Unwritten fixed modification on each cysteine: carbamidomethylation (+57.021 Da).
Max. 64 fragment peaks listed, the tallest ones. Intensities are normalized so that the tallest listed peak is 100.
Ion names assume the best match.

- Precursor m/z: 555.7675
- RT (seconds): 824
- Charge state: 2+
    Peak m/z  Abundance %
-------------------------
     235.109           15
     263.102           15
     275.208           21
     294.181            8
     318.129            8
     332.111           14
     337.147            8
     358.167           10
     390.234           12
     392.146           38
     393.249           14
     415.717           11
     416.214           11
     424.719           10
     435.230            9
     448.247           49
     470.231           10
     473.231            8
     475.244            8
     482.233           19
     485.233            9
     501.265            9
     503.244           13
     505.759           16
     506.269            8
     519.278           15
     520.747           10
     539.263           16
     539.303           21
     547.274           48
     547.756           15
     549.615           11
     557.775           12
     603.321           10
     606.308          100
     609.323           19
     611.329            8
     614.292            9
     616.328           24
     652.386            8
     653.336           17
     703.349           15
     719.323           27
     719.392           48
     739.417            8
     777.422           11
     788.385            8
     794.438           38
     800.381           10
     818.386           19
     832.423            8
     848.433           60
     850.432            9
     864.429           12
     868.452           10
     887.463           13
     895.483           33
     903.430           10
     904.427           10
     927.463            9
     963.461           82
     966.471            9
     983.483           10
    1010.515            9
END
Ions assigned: 275.208 (y2 +KK) | 390.234 (y3 +D) | 519.278 (y4 +E) | 606.308 (y5 +S) | 719.392 (y6 +L) | 848.433 (y7 +E) | 424.719 (y7++) | 963.461 (y8 +D) | 482.233 (y8++) | 263.102 (b2 +FD) | 392.146 (b3 +E) | 501.265 (y4-H2O) | 415.717 (y7-H2O++) | 473.231 (y8-H2O++) | 235.109 (a2) | 332.111 (internal SED)
Best match: FDELSEDKK, 0.99
Modified residues: none
Intensity explained: 41%
Neutral mass: 1109.520 Da
Likely also present: TDTGKTDVFK/2 at m/z 556.28, with 294.181 (y2) | 318.129 (b3) | 393.249 (y3) | 503.244 (b5) | 609.323 (y5) | 719.323 (b7) | 794.438 (y7) | 818.386 (b8) | 895.483 (y8) | 1010.515 (y9)

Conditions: This one is from Flavobacterium sp. F52. Cultures harvested at mid-late growth, lysed by boiling in LDS buffer, single SDS-PAGE gel band excised, reduced/alkylated, trypsin digested; nanoLC-ESI-MS/MS on Orbitrap Fusion, 60 min gradient, 25 cm column; MaxQuant LFQ. Conditions of this sample: strain: DSM2064 (UW101); material: whole cells; medium: minimal A medium with xyloglucan. Protein cleavage by trypsin. The spectra were recorded on Orbitrap Fusion.